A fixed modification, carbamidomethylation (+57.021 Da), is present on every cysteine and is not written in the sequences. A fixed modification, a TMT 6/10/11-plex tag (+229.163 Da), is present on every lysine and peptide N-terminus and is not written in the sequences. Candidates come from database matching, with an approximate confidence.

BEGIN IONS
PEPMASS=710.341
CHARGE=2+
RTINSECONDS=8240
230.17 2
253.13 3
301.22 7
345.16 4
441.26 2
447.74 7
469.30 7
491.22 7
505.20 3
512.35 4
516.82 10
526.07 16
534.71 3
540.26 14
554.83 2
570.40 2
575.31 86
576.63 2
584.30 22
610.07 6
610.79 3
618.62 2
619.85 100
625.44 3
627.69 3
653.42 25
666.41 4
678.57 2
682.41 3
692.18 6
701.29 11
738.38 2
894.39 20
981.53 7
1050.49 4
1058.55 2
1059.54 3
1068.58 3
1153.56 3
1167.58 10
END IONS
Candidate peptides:
#1 GYGCAGVSSVAY - 0.90
Formula: C59[13C]4H95N14[15N]O20S | Calculated monoisotopic mass: 1418.6703 Da | Share of listed intensity explained: 20% | Backbone bonds with an ion: 6 of 11 | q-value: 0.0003 | Taxon: Rattus norvegicus | Specificity: one end was not made by the enzyme | Order taken from the database: G1-A5, A11-Y12
Ions assigned: y2 253.13; y5 526.07; y6 625.44; y7 682.41; prec-H2O^2 701.29; b5 738.38; b7 894.39; b8 981.53; b9-H2O 1050.49; b9 1068.58; b10 1167.58

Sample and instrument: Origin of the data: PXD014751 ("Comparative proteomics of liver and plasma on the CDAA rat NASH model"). Sample organism: Rattus norvegicus. Conditions of this sample: strain: Han Wistar (RjHan:WI); time: 12 weeks on diet; diet: CDAA and CSAA animals mixed in one TMT plex. Protease used: trypsin. MS instrument: Orbitrap Fusion Lumos | fragmentation: CID. Fragment masses are of low resolution, good to about 0.5 m/z.